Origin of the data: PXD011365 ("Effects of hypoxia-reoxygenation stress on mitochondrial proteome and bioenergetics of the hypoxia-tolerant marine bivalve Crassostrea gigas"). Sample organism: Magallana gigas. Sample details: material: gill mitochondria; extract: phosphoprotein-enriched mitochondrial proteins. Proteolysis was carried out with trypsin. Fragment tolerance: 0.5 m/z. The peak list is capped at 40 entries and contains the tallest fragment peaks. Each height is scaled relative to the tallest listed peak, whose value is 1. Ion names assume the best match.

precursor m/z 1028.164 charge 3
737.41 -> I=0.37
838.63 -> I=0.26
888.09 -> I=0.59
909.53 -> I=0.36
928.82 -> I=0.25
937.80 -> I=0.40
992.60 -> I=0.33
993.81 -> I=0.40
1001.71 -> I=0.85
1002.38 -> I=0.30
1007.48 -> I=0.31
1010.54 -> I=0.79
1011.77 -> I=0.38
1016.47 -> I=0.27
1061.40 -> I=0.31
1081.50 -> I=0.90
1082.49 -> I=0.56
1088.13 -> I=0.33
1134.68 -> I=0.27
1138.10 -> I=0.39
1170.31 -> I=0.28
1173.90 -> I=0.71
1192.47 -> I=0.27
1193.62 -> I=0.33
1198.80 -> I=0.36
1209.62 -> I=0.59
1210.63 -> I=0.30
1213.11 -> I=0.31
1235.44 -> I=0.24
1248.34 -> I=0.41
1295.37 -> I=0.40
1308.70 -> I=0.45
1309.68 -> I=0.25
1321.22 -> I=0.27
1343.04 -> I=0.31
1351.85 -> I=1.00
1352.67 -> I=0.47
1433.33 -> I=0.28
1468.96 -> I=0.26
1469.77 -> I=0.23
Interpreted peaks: y6 at 737.41, b14(2+) at 838.63, b15(2+) at 888.09, y8 at 909.53, b16-H2O(2+) or b16-NH3(2+) at 928.82, b16(2+) at 937.80, b17(2+) at 1001.71, b8 at 1007.48, y10 at 1081.50, y10+i at 1082.49, b20(2+) at 1138.10, b21(2+) at 1173.90, b10 at 1193.62, y11 at 1209.62, y11+i at 1210.63, b23(2+) at 1295.37, y12 at 1308.70, y12+i at 1309.68, b24(2+) at 1351.85, b25(2+) at 1433.33, b26(2+) at 1468.96
Peptide matches:
1. TMKLEQEFGEYFTAVVQGDTANEIYAK (prob. 99%)
Molecular formula: C138H208N32O46S | Monoisotopic mass: 3081.4641 Da | Backbone bonds with an ion: 13 of 26 | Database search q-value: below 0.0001 | Observed mass: 3081.470 Da | Stretches of unproven order: T1-F8, G9-E10, Y11-A14, G18-D19, N22-E23